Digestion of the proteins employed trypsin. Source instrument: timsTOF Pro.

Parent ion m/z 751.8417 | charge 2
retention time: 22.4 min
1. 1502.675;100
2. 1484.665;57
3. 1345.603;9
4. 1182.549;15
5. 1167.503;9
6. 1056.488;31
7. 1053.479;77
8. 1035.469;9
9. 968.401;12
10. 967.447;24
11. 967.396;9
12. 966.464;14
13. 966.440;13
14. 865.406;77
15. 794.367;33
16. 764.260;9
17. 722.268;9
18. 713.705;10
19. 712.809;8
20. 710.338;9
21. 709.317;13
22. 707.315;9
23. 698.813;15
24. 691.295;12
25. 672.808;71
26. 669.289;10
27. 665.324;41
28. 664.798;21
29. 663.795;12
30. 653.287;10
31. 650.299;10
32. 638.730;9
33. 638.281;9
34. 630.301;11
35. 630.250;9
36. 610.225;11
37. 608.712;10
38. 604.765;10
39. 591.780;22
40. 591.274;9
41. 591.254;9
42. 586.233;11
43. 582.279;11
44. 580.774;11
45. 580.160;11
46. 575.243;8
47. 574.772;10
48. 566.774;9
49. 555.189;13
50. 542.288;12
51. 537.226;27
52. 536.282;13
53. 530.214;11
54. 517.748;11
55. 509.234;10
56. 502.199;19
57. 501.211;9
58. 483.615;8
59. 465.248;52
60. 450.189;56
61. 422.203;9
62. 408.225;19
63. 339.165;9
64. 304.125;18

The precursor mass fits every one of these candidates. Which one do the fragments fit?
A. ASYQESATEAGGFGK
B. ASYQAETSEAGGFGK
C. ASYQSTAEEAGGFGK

C fits best. b and y ions matched: 8 for A, 8 for B and 14 for C.

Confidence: 99%
Peak labels: {"304.125": "b3-H2O+", "408.225": "y4+", "465.248": "y5+", "509.234": "a5+", "536.282": "y6+", "537.226": "b5+", "582.279": "y12-H2O++", "591.274": "y12++", "638.281": "b6+", "663.795": "y13-H2O++", "665.324": "y7+", "672.808": "y13++", "691.295": "b7-H2O+", "707.315": "y14-H2O++", "709.317": "b7+", "794.367": "y8+", "865.406": "y9+", "966.464": "y10+", "967.396": "b9+", "1035.469": "y11-H2O+", "1053.479": "y11+", "1502.675": "precursor+"}